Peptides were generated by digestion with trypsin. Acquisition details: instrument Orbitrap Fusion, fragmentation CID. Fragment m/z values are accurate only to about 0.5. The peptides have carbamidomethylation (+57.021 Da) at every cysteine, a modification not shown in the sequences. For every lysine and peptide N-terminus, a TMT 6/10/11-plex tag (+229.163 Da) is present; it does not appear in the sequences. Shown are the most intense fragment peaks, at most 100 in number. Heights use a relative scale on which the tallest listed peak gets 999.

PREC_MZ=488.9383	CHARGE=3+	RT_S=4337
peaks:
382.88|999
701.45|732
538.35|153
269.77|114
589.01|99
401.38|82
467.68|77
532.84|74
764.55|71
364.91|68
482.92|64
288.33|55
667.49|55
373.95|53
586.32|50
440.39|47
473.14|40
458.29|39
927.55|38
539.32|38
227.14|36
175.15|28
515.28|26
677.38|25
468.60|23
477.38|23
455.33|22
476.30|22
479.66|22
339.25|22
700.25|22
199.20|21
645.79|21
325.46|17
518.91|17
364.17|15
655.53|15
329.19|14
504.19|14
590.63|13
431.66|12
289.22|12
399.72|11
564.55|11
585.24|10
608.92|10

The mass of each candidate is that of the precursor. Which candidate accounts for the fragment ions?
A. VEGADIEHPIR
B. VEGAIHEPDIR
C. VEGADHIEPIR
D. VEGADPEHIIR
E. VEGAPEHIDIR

Option D.

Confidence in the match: confident
Peak assignments:
m/z 175.15: y_1+
m/z 269.77: y_4++
m/z 288.33: y_2+
m/z 382.88: y_6++
m/z 401.38: y_3+
m/z 455.33: b_7-H2O++
m/z 458.29: b_2+
m/z 515.28: b_3+
m/z 532.84: b_8++
m/z 538.35: y_4+
m/z 539.32: y_4+ isotope
m/z 586.32: b_4+
m/z 667.49: y_5+
m/z 701.45: b_5+
m/z 764.55: y_6+
m/z 927.55: b_7+